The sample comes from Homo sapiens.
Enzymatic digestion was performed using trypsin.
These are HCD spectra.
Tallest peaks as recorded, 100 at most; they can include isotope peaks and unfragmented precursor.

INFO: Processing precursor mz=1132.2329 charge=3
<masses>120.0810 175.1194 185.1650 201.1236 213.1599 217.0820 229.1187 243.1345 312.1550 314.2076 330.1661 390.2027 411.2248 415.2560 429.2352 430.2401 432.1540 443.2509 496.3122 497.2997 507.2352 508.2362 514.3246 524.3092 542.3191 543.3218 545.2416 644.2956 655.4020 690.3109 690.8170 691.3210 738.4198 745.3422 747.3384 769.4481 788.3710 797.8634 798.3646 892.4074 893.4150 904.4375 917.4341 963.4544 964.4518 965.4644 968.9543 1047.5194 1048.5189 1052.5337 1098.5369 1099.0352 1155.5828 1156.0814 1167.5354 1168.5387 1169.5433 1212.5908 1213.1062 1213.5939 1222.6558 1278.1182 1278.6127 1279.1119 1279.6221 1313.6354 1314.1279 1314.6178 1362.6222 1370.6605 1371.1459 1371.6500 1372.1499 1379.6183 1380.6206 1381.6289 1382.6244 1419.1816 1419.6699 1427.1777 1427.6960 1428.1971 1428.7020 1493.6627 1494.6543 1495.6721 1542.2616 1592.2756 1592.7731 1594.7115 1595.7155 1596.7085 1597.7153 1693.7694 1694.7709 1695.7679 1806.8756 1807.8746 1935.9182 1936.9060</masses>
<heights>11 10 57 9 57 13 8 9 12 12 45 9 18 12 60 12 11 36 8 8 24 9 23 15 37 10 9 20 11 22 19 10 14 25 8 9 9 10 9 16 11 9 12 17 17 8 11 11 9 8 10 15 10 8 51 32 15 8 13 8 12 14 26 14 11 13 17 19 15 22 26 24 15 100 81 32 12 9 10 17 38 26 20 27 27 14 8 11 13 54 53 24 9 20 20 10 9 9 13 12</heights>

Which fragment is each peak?
y1 175.1194, y4 507.2352, y5 644.2956, y6 745.3422, y7 892.4074, y8 963.4544, y10 1167.5354, y12 1379.6183, y12(2+) 690.3109, y13 1493.6627, y13(2+) 747.3384, y14 1594.7115, y14(2+) 797.8634, y15 1693.7694, y16 1806.8756, y17 1935.9182, y19(2+) 1098.5369, y21(2+) 1212.5908, y22(2+) 1278.1182, y23(2+) 1313.6354, y24(2+) 1370.6605, y25(2+) 1427.1777, b2 213.1599, b3 314.2076, b4 429.2352, b5 542.3191, b6 655.4020, b7 769.4481, b4-18 411.2248, b5-18 524.3092, a2 185.1650, a5 514.3246, internal VT 201.1236, internal TD 217.0820, internal DI 229.1187, internal IE 243.1345, internal LTD-18 312.1550, internal LTD 330.1661, internal FIE 390.2027, internal NAMD 432.1540, internal LTDI 443.2509, immonium F 120.0810, b4 iso1 430.2401, y4 iso1 508.2362, b5 iso1 543.3218, y12(2+) iso1 690.8170, y12(2+) iso2 691.3210, y14(2+) iso1 798.3646, y7 iso1 893.4150, y8 iso1 964.4518, y19(2+) iso1 1099.0352, y10 iso1 1168.5387, y10 iso2 1169.5433, y22(2+) iso1 1278.6127, y22(2+) iso2 1279.1119, y22(2+) iso3 1279.6221, y23(2+) iso1 1314.1279, y12 iso1 1380.6206, y12 iso2 1381.6289, y12 iso3 1382.6244, y13 iso1 1494.6543, y14 iso1 1595.7155, y14 iso2 1596.7085, y14 iso3 1597.7153, y15 iso1 1694.7709, y15 iso2 1695.7679, y16 iso1 1807.8746, y17 iso1 1936.9060

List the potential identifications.
VLTDILNAMDIFIELVTNPDGFAFTHSMNR
Chance of being right: 0.99

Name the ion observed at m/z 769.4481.
The signal at m/z 769.4481 corresponds to b7, namely the first 7 residues (VLTDILN), charge 1+.